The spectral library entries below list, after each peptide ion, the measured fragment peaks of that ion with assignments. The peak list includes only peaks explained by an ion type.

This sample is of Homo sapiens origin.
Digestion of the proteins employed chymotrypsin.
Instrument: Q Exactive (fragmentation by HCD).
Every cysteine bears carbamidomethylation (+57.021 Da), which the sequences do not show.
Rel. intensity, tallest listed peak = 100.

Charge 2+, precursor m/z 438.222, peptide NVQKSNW
159.092=26 = imm W
186.124=100 = a2
197.092=3 = b2-NH3
202.082=3 = internal-SN
205.097=11 = y1
214.118=16 = b2
228.134=2 = internal-VQ
257.160=5 = internal-QK
302.114=2 = y2-NH3
319.139=4 = y2
342.176=3 = b3
344.192=5 = internal-QKS
381.199=3 = y6 2+
389.144=3 = y3-NH3
406.171=3 = y3
453.245=14 = b4-NH3
458.237=4 = internal-QKSN
517.240=2 = y4-NH3
534.267=15 = y4
557.302=3 = b5
644.314=16 = y5-H2O
645.301=24 = y5-NH3
653.340=2 = b6-H2O
662.325=29 = y5
671.345=2 = b6
761.391=3 = y6
Reliability: 99%